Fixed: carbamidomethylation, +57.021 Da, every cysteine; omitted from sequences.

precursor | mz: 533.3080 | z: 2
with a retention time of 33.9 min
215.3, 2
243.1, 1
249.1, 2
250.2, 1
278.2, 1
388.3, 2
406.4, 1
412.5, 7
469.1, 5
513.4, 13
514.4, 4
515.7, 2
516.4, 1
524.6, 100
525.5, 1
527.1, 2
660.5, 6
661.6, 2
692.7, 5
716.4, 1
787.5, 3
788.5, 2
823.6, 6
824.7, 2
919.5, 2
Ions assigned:
mz,ion
388.3,b3-H2O
412.5,y6^2
469.1,y7^2
513.4,y4
514.4,y4 13C
524.6,precursor-H2O^2
660.5,y5
661.6,y5 13C
823.6,y6
824.7,y6 13C
919.5,b7
Ranking:
* ELYFPLRK | 0.50
* EIYFPLRK | 0.50
The I/L forms fit the peaks equally well.
Neutral mass: 1064.601 Da

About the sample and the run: Sample details: organism: Glycine max. Proteolysis was carried out with trypsin. Note that the instrument was LTQ Orbitrap. MS2 resolution: low (0.5 m/z tolerance).